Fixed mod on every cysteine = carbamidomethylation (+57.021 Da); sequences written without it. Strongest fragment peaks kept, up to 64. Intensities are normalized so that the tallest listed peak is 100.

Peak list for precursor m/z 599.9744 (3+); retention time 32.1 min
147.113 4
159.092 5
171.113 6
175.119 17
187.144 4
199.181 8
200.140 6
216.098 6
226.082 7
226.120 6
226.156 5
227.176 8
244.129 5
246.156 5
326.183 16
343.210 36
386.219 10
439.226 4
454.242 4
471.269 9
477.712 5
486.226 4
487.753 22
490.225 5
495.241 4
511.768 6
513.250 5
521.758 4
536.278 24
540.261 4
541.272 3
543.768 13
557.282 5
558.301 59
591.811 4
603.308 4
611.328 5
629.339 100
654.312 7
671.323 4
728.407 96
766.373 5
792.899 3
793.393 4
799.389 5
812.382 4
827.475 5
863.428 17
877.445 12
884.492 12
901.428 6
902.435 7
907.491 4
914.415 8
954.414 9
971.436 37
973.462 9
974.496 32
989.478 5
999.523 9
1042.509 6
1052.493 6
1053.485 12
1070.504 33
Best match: KAWGNNQDGVVASQPAR
Certainty: 99%
Runners-up: -
Molecular formula: C76H120N26O25
Monoisotopic mass: 1796.8918 Da
Error: +5.3 ppm
Source protein: Multifunctional fusion protein (SNAP25, A0A6J2FDT2)
Precursor neutral mass: 1796.901 Da
Labelled peaks:
147.113 4 none
159.092 5 imm(W)
171.113 6 int VA
175.119 17 y1
187.144 4 none
199.181 8 none
200.140 6 b2
216.098 6 int SQ
226.082 7 none
226.120 6 int QP
226.156 5 none
227.176 8 none
244.129 5 none
246.156 5 y2
326.183 16 y3-17
343.210 36 y3
386.219 10 b3
439.226 4 none
454.242 4 y4-17
471.269 9 y4
477.712 5 b9-17(2+)
486.226 4 b9(2+)
487.753 22 none
490.225 5 none
495.241 4 none
511.768 6 none
513.250 5 none
521.758 4 none
536.278 24 none
540.261 4 b5-17
541.272 3 y5-17
543.768 13 none
557.282 5 b5
558.301 59 y5
591.811 4 none
603.308 4 none
611.328 5 y6-18
629.339 100 y6
654.312 7 none
671.323 4 b6
728.407 96 y7
766.373 5 none
792.899 3 none
793.393 4 none
799.389 5 b7
812.382 4 none
827.475 5 y8
863.428 17 none
877.445 12 none
884.492 12 y9
901.428 6 none
902.435 7 none
907.491 4 none
914.415 8 b8
954.414 9 b9-17
971.436 37 b9
973.462 9 none
974.496 32 none
989.478 5 none
999.523 9 y10
1042.509 6 a10
1052.493 6 b10-18
1053.485 12 b10-17
1070.504 33 b10

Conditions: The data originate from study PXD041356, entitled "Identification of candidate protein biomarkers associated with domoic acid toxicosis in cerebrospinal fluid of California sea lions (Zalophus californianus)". Sample origin: Zalophus californianus. Digestion protease: trypsin. Instrument = Orbitrap Fusion Lumos.